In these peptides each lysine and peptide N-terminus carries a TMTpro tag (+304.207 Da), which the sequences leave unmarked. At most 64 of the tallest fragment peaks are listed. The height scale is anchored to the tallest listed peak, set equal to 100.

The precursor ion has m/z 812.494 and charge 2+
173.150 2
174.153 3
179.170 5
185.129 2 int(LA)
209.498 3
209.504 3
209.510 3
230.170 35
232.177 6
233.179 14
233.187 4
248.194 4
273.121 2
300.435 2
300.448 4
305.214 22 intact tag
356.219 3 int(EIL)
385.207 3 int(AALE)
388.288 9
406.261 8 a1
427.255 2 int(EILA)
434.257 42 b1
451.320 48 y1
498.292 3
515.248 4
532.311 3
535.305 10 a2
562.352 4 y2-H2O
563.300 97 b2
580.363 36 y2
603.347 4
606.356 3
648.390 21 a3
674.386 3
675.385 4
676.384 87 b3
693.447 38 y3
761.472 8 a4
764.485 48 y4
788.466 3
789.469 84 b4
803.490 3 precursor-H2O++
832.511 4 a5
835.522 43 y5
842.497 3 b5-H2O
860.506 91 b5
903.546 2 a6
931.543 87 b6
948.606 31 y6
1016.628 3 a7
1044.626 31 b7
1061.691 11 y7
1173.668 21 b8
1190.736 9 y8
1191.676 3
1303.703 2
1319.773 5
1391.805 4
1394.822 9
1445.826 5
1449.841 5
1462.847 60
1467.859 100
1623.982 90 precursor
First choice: Q(+0.98)EILAALEK [very high, 99%]
Share of listed intensity explained: 76%
Bond coverage: 8 of 8
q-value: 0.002
Source protein: Prosaposin (PSAP, P07602)
Organism: Homo sapiens
Measured neutral mass: 1622.973 Da
Stretches of unproven order: none

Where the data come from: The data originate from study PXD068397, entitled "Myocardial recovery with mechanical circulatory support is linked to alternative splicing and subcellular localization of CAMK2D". The sample comes from Homo sapiens. Protease: trypsin. Instrument used: Q Exactive HF-X. Multiply charged fragments may be listed at their singly charged m/z, since the data were charge-deconvoluted.